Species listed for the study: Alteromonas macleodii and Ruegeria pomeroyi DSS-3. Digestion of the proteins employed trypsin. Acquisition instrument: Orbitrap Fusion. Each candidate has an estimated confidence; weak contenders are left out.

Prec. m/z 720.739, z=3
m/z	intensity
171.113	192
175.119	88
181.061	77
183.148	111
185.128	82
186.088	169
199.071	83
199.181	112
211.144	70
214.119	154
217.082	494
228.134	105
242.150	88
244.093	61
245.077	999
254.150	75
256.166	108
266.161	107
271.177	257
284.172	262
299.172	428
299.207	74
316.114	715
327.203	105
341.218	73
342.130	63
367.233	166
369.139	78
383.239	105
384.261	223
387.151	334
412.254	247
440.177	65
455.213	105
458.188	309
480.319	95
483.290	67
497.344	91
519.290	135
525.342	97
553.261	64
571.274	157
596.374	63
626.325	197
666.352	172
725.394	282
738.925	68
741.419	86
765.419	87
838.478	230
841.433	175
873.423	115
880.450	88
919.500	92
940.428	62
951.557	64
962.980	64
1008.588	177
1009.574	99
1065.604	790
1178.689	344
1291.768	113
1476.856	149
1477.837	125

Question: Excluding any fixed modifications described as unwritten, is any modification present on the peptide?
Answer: None.

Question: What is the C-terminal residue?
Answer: Lysine, symbol K.

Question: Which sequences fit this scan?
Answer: DEAAALIGGALLGGLIVNEVHK
Posterior probability: 99%
Could also be: none

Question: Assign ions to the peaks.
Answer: 171.113: internal IG; 185.128: internal AL; 186.088: internal GGA; 214.119: internal VN; 217.082: a2; 228.134: internal IGG; 242.150: internal GAL; 244.093: internal NE; 245.077: b2; 256.166: internal AAL; 266.161: y2-H2O; 284.172: y2; 299.172: internal IGGA; 316.114: b3; 327.203: internal IVN; 341.218: internal LIGG; 369.139: b4-H2O; 383.239: y3; 387.151: b4; 440.177: b5-H2O; 458.188: b5; 553.261: b6-H2O; 571.274: b6; 626.325: y5; 666.352: b7-H2O; 725.394: y6; 738.925: y15^2+; 838.478: y7; 951.557: y8; 1008.588: y9; 1065.604: y10; 1178.689: y11; 1291.768: y12; 1476.856: y15

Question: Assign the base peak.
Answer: At m/z 245.077 the ion is b2, which denotes the first 2 residues (DE), charge 1+.

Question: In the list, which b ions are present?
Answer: b2, b3, b4, b5 and b6.